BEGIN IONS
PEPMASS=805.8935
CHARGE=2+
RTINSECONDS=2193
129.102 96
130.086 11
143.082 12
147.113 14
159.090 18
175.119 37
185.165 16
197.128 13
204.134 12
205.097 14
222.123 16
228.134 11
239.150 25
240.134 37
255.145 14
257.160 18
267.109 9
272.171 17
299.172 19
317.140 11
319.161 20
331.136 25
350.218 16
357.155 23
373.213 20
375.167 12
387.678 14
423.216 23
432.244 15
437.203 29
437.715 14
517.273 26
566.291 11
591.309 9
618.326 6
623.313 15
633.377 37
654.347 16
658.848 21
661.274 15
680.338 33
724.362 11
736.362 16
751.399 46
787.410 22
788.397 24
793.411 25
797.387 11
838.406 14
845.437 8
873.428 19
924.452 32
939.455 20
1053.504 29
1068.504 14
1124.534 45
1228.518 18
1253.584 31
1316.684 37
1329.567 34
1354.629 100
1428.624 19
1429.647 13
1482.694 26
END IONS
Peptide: KQTEAEMLYGSTPR
Estimated confidence: very strong
PTMs: none
Monoisotopic mass: 1609.7770 Da
Explained intensity: 37%
Bonds covered: 12 of 13
Taxon: Mus musculus
Measured neutral mass: 1609.772 Da
Matched peaks:
* 1354.63 = y12
* 1124.53 = y10
* 175.12 = y1
* 240.13 = b2-NH3
* 680.34 = y6
* 924.45 = y8
* 1253.58 = y11
* 1053.50 = y9
* 517.27 = y5
* 1482.69 = y13
* 239.15 = b2-H2O
* 793.41 = y7
* 373.21 = y3
* 257.16 = b2
* 272.17 = y2
* 255.15 = y2-NH3
* 797.39 = precursor-NH3²⁺
Looks chimeric with: VLHEAEGHIVTC[Carbamidomethyl]ETNTGEVYR (3+, m/z 805.38): b3 350.22, y4 566.29, y5 623.31, y6 724.36, b7 736.36, y7 838.41, y8 939.46, y10 1228.52, y11 1329.57

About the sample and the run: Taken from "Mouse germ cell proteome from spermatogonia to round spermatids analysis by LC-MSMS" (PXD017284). The sample material stems from Mus musculus. Sample conditions: material: male germ cells; time: round spermatids; fraction: fraction 1. Proteins were proteolysed with trypsin. The spectra come from Q Exactive HF, and fragmentation was by HCD.